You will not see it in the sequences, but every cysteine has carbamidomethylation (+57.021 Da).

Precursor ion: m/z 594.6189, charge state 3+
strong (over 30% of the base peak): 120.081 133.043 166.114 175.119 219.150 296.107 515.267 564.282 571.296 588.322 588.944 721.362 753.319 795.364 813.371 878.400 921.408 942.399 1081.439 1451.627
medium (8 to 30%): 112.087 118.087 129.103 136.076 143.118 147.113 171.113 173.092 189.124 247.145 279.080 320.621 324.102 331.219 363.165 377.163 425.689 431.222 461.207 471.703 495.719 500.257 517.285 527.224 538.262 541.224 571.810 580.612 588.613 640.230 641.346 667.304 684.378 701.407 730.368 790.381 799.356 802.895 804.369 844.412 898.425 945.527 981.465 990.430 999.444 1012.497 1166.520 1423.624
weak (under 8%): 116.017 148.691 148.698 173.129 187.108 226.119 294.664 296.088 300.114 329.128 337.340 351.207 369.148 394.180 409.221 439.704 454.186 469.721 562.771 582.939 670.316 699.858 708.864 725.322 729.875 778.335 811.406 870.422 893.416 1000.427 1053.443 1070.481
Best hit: CYCRIPACIAGERR
ID confidence: high, 99%
Lower-ranked matches: none found
Mods: only the fixed ones
Formula: C72H120N26O21S3
Measured neutral mass: 1780.835 Da
Stretches of unproven order: C3-R4, G11-E12
Labelled peaks:
ion	m/z
y2²⁺	166.114
precursor-NH3³⁺	588.944
a2	296.107
y12-NH3²⁺	721.362
y1	175.119
y9²⁺	515.267
y5	588.322
a1	133.043
b13-H2O²⁺	795.364
y5-NH3	571.296
b8	1081.439
b12	1451.627
b7	921.408
b5	753.319
b13²⁺	804.369
y13-NH3²⁺	802.895
y10²⁺	571.810
y4	517.285
imm. Y	136.076
b4	640.230
b5²⁺	377.163
b8²⁺	541.224
precursor-H2O³⁺	588.613
y6-NH3	684.378
y4-NH3	500.257
b7²⁺	461.207
imm. R-NH3	112.087
b4²⁺	320.621
b2	324.102
y11-NH3²⁺	641.346
y9-NH3	1012.497
b6²⁺	425.689
a12	1423.624
y7²⁺	431.222
y6	701.407
y7-NH3	844.412
y2	331.219
y13²⁺	811.406
y6²⁺	351.207
y5²⁺	294.664
internal-PAC	329.128
a8	1053.443
y12²⁺	729.875
a5	725.322
a7	893.416

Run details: The sample originates from Homo sapiens. Sample details: material: stimulated saliva; extract: LysC and trypsin digest; method: nano-LC C18 reversed phase, Q Exactive HF, top12 DDA HCD. Fragmentation type: HCD.